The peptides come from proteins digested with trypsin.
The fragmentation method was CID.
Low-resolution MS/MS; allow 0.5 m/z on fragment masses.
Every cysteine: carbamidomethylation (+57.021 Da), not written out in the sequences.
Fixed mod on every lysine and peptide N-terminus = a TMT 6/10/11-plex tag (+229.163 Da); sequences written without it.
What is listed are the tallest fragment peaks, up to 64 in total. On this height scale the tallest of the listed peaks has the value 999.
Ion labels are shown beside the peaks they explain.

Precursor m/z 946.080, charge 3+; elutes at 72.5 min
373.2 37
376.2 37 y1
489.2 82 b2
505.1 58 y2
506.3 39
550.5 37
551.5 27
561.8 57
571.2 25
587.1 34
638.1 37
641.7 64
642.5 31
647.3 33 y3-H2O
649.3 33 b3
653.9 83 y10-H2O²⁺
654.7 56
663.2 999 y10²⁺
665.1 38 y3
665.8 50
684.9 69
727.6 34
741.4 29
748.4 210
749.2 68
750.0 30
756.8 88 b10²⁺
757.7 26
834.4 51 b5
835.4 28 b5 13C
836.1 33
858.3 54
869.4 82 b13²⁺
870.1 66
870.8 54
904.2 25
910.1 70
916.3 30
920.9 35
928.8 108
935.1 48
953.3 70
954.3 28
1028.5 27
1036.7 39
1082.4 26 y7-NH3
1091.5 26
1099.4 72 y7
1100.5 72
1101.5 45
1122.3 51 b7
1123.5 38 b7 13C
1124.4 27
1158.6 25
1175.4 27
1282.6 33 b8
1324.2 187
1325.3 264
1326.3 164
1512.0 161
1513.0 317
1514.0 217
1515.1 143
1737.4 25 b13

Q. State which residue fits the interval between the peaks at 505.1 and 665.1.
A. The two peaks differ by 160.0; this matches cysteine (C) with carbamidomethylation, residue mass 160.0.

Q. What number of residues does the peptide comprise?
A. A total of 20 residues.

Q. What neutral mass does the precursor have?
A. With 1.00728 as the proton mass, (m/z − 1.00728) × 3 = 2835.218 Da.

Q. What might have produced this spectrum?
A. CVCGQCQCTEPGAFGETCEK 0.99

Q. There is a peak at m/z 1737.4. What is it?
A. The ion b13 gives the peak at m/z 1737.4; it corresponds to the first 13 residues (CVCGQCQCTEPGA), charge 1+.

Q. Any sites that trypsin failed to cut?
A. There are none.

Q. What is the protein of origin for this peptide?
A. Integrin beta-5 (Itgb5, O70309, Mus musculus), residues 608 to 627.